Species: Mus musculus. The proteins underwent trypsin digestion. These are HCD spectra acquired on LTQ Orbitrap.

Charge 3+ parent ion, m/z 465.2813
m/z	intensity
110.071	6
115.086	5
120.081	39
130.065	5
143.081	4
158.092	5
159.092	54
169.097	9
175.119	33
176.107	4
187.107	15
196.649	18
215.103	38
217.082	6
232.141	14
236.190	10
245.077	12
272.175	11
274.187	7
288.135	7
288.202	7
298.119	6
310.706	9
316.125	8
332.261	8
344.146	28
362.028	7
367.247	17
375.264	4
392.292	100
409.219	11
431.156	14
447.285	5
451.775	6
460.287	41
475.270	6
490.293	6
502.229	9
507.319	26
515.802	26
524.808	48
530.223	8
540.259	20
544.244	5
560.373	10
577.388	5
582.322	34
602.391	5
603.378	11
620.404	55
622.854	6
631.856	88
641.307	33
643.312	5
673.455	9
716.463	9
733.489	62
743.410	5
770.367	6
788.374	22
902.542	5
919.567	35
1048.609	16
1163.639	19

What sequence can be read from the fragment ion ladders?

The precursor at m/z 465.2813, charge 3+, has a neutral mass of 1392.822 Da.

For the y series, read from the C-terminus and start from water plus a proton (19.018):
y1 175.119: +156.101 = R
y2 232.141: +57.022 = G
y3 392.292: +160.151 = K(+32.06)
y4 507.319: +115.027 = D
y5 620.404: +113.085 = L/I
y6 733.489: +113.085 = L/I
y7 919.567: +186.078 = W
y8 1048.609: +129.042 = E
y9 1163.639: +115.030 = D
What remains between the final y ion and the whole peptide (MH+)? 230.19 = an open gap

What the steps support is <230.19>DEWLLDK[+32.0564]GR; they leave the rest open. L is written for L/I.

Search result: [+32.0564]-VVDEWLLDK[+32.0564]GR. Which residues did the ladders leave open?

230.19: [+32.0564]-VV, 230.193 by calculation
Total: 1392.822 Da calculated, 1392.822 Da from the precursor.

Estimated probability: 90%
Ions assigned: 158.09 = y1-NH3, 159.09 = immonium W, 175.12 = y1, 187.11 = int VD-CO, 196.65 = y3++, 215.10 = int VD, 217.08 = int DE-CO, 232.14 = y2, 245.08 = int DE, 310.71 = y5++, 344.15 = int VDE, 367.25 = y6++, 375.26 = y3-NH3, 392.29 = y3, 431.16 = int DEW, 451.78 = y7-NH3++, 460.29 = y7++, 475.27 = b4, 490.29 = y4-NH3, 507.32 = y4, 515.80 = y8-H2O++, 524.81 = y8++, 530.22 = int VDEW, 544.24 = int DEWL, 582.32 = y9++, 602.39 = y5-H2O, 603.38 = y5-NH3, 620.40 = y5, 622.85 = y10-H2O++, 631.86 = y10++, 716.46 = y6-NH3, 733.49 = y6, 902.54 = y7-NH3, 919.57 = y7, 1048.61 = y8, 1163.64 = y9